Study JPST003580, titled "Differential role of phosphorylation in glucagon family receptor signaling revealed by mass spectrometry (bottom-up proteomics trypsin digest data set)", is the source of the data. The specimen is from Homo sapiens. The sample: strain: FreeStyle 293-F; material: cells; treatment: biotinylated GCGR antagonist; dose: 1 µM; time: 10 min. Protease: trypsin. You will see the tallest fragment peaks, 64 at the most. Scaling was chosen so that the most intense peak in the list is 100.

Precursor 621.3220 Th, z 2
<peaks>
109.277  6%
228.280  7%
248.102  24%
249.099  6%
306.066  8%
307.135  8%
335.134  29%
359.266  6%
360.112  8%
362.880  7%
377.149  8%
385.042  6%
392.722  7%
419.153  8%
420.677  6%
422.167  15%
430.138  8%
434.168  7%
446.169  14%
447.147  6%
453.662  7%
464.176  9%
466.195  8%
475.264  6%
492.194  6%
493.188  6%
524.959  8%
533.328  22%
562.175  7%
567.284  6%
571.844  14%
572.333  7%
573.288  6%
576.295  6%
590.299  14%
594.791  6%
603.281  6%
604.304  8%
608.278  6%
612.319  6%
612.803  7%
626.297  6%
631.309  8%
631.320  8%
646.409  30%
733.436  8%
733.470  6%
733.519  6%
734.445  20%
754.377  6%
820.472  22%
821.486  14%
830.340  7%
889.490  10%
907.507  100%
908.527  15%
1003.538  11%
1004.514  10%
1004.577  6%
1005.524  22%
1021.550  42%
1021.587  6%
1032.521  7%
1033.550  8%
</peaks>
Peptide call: (+57.02)-YNSSSISSVLK - 80%
Neutral mass: 1240.629 Da
Ions assigned: a2 = 307.135, b2 = 335.134, y3 = 359.266, b3 = 422.167, y5 = 533.328, p-H2O^2 = 612.319, p-NH3^2 = 612.803, y6 = 646.409, y7 = 733.436, y8 = 820.472, y9-H2O = 889.490, y9 = 907.507, y10-H2O = 1003.538, y10-NH3 = 1004.514, y10 = 1021.550